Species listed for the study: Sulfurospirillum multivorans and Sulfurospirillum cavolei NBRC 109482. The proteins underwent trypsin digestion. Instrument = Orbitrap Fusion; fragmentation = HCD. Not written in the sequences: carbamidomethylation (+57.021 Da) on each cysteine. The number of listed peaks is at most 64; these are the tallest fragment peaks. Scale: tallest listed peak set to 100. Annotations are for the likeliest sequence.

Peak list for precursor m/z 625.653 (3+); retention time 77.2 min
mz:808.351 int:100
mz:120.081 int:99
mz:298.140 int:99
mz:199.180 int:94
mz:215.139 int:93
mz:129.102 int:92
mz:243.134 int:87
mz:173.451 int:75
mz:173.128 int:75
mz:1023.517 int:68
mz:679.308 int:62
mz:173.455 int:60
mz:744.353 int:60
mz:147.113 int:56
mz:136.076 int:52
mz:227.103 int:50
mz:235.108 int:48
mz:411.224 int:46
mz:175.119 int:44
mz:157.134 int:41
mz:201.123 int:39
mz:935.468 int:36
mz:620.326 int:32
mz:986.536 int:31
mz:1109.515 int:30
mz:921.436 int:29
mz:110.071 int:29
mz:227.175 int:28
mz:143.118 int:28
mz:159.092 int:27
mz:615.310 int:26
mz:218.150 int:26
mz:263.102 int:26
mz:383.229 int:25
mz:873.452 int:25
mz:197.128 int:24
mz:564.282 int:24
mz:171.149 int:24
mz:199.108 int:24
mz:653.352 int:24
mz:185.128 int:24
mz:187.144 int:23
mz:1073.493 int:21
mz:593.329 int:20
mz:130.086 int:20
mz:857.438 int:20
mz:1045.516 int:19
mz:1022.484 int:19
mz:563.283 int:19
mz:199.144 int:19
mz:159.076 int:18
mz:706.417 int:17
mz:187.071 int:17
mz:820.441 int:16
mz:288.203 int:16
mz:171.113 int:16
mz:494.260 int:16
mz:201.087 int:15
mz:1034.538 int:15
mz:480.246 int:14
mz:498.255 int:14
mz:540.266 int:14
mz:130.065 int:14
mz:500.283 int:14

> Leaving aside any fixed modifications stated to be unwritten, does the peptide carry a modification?
Yes, the peptide carries oxidation on M14.

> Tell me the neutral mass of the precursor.
That works out to 1873.937 Da: (m/z − 1.00728) × 3.

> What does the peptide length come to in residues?
Length: 16 residues.

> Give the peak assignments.
175.12 is y1, 288.20 is y2, 564.28 is y4, 679.31 is y5, 808.35 is y6, 921.44 is y7, 1022.48 is y8, 1109.52 is y9, 873.45 is y15²⁺, 243.13 is b2, 653.35 is b6, 500.28 is y4-CH4SO, 615.31 is y5-CH4SO, 744.35 is y6-CH4SO, 857.44 is y7-CH4SO, 1045.52 is y9-CH4SO, 215.14 is a2, 298.14 is int PEA, 411.22 is int IPEA, 498.26 is int PEALS

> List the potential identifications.
ELIPEALSTLEDEM[Oxidation]LR
Posterior probability: 99%

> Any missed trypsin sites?
Zero missed sites.